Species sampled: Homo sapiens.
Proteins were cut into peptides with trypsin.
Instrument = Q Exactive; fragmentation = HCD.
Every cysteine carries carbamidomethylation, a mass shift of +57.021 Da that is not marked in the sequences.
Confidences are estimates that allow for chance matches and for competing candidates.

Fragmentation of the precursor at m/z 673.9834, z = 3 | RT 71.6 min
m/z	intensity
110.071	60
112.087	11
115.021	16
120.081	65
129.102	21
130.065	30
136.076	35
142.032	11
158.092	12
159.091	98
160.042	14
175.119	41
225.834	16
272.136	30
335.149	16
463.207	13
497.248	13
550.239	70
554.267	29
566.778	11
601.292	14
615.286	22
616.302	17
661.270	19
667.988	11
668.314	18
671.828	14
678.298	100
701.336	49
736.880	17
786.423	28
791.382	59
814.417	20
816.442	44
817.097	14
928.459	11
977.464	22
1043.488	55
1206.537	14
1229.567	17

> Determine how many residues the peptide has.
Number of residues: 16.

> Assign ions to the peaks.
678.298: y5; 159.091: immonium W; 550.239: y4; 120.081: immonium F; 791.382: y6; 1043.488: b9; 701.336: b6; 175.119: y1; 272.136: b2; 554.267: b5; 786.423: a7; 615.286: b10++; 977.464: y7; 814.417: b7; 661.270: y5-NH3; 668.314: precursor-NH3+++; 1229.567: b10; 335.149: y2; 1206.537: y9; 671.828: b11++; 463.207: y3; 497.248: b4; 158.092: y1-NH3; 112.087: immonium R-NH3; 667.988: precursor-H2O+++; 928.459: b8

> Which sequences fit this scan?
RDPQGFINDWLQSQCR
Reliability: 99%
Other candidates: none

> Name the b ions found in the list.
b2, b4, b5, b6, b7, b8, b9, b10 and b11.

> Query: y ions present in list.
y1, y2, y3, y4, y5, y6, y7 and y9.